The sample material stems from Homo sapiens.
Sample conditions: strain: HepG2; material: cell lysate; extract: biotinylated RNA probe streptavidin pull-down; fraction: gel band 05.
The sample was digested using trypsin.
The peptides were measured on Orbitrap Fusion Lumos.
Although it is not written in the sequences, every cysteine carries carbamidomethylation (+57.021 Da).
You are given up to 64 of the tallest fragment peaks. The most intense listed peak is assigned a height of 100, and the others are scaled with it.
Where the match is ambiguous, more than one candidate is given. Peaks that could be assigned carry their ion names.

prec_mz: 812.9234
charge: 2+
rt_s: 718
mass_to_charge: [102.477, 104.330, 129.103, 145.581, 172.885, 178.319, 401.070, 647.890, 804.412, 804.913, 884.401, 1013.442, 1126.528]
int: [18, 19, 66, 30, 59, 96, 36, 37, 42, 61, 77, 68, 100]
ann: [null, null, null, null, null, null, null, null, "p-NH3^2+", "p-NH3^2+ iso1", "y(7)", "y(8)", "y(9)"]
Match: KELKLENHQENSR
Assignment confidence: high, 90%
Alternatives: none
PTMs: none
Protein: Cell growth-regulating nucleolar protein (LYAR, Q9NX58)
Location: 204-216
Organism: Homo sapiens
Observed mass: 1623.832 Da
Order not shown by the fragments: K1-K4, N7-R13